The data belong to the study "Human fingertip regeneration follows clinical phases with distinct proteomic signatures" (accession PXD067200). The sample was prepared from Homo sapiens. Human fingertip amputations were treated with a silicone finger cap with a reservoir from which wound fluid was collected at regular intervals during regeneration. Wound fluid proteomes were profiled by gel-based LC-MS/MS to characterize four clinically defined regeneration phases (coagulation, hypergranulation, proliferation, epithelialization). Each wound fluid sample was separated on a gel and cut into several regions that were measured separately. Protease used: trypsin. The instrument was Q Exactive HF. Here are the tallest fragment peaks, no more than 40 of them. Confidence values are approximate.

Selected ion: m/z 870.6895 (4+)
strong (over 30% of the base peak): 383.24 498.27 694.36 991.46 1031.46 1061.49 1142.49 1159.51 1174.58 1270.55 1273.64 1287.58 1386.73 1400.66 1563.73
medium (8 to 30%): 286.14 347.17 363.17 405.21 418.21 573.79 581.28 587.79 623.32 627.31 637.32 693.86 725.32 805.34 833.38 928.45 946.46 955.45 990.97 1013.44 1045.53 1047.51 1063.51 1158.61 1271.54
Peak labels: y8 at 1031.46, b11 at 1273.64, b9 at 1061.49, b10 at 1174.58, y11 at 1400.66, y10 at 1287.58, y10-NH3 at 1270.55, y9 at 1159.51, y9-NH3 at 1142.49, y12 at 1563.73, y16++ M+1 at 991.46, y3 at 383.24, y4 at 498.27, b12 at 1386.73, internal FAQ at 347.17, y16++ at 990.97, y15++ at 955.45, internal AFAQ at 418.21, b11++ at 637.32, internal AQY at 363.17, b3 at 286.14, internal PFEDHV at 725.32, y17++ at 1047.51, internal QYL at 405.21, b10++ at 587.79, b12++ at 693.86, y5 at 627.31, b7 at 805.34
Putative IDs:
1) DLGEENFK[+57.0215]ALVLIAFAQYLQQC[+57.0215]PFEDHVK (possible, 50%)
2) D[+57.0215]LGEENFKALVLIAFAQYLQQC[+57.0215]PFEDHVK (unlikely, 10%)
3) DLGE[+57.0215]ENFKALVLIAFAQYLQQC[+57.0215]PFEDHVK (unlikely, 5%)
4) DLGEE[+57.0215]NFKALVLIAFAQYLQQC[+57.0215]PFEDHVK (unlikely, 5%)